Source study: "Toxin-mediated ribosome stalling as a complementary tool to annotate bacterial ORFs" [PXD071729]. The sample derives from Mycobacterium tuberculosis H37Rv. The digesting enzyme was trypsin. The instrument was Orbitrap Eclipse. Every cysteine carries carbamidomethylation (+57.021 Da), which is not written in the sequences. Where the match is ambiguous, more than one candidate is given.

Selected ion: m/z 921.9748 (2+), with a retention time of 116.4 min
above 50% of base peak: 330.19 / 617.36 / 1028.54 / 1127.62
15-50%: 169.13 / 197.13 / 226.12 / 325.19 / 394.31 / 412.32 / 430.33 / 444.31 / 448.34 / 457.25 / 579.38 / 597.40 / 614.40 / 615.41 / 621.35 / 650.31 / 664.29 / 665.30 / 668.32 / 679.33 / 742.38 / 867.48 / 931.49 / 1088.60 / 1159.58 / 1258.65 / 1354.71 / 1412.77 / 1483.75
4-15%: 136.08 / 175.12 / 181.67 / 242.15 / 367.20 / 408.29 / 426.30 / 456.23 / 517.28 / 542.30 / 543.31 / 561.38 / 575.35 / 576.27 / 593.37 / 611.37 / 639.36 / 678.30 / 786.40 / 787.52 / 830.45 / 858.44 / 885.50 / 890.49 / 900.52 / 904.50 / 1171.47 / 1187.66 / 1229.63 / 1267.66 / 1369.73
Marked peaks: 136.08 (immonium Y), 169.13 (a2), 175.12 (y1), 197.13 (b2), 325.19 (int. PQV), 456.23 (int. PQVM), 457.25 (b4), 742.38 (y13(2+)), 830.45 (y7), 931.49 (y8), 1028.54 (y9), 1159.58 (y10), 1258.65 (y11), 1483.75 (y13)
Candidate peptides:
* VPYPQVMPTQETTPVR | 0.99
PTMs: none
Elemental formula: C82H131N21O25S
Calculated mass: 1841.9346 Da
Mass error: +0.3 ppm
Bond coverage: 9 of 15
Species: Mycobacterium tuberculosis
Measured neutral mass: 1841.935 Da
Residues whose order the peaks leave open: V1-P2, Q10-V15